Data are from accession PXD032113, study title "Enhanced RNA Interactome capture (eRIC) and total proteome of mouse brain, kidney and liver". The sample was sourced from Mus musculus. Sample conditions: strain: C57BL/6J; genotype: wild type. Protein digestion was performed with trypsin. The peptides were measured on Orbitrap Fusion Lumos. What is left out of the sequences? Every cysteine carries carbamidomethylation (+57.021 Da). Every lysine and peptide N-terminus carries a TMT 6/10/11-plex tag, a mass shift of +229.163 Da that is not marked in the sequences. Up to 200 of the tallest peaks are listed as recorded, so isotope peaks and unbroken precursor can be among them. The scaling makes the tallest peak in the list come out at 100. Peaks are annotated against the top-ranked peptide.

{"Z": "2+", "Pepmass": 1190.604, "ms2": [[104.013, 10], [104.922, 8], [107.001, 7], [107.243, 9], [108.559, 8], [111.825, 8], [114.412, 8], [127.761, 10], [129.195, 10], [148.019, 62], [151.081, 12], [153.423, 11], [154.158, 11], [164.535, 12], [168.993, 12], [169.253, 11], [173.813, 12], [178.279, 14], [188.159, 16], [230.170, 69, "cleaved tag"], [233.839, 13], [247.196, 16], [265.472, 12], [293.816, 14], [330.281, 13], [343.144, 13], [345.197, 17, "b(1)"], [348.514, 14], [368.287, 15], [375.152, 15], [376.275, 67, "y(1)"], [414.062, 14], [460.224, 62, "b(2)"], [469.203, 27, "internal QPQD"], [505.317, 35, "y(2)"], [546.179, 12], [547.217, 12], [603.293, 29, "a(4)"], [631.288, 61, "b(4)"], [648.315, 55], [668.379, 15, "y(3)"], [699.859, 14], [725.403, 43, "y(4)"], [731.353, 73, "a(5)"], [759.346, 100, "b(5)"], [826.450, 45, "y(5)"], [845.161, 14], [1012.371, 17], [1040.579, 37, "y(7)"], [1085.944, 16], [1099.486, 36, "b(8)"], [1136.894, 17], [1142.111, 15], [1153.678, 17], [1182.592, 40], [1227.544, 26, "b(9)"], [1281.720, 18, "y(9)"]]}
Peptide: DDGNQPQDQITITGYEK (99%)
Explained intensity: 55%; Protein: Vigilin (Hdlbp, Q8VDJ3); Protein positions: 1092-1108